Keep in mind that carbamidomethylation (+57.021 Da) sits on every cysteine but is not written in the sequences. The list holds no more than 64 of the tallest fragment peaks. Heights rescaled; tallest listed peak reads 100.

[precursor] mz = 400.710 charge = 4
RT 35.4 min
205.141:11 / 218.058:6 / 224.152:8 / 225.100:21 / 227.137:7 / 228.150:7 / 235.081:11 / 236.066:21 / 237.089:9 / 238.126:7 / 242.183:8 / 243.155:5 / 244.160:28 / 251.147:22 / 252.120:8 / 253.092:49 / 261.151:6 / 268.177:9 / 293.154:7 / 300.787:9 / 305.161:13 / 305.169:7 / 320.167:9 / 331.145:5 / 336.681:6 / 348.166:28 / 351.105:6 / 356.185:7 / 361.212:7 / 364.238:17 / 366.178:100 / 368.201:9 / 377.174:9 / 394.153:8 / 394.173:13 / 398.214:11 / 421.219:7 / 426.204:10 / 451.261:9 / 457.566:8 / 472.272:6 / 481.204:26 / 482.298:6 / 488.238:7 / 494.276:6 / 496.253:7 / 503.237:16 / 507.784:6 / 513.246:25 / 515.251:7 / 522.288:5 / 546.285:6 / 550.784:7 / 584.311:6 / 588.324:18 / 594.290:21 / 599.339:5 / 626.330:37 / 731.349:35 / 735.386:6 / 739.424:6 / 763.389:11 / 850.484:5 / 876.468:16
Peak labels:
m/z 225.100: a2
m/z 227.137: y2-NH3
m/z 235.081: b2-H2O
m/z 253.092: b2
m/z 305.169: y5 2+
m/z 348.166: b3-H2O
m/z 366.178: b3
m/z 472.272: y4
m/z 481.204: internal DHLD
m/z 496.253: b8 2+
m/z 503.237: internal HLDH
m/z 513.246: b4
m/z 626.330: b5
m/z 763.389: b6
m/z 876.468: b7
Top hit: DHIFLHLDHLDPK (near certain)
Elemental formula: C74H110N20O20 | Intensity explained: 43% | Bonds covered: 8 of 12 | Species: Caulobacter vibrioides | Order taken from the database: D1-H2, L10-K13

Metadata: Sample from Caulobacter vibrioides NA1000. Sample conditions: strain: NA1000; material: whole cells. Enzyme: trypsin. The measurements were made on timsTOF Pro.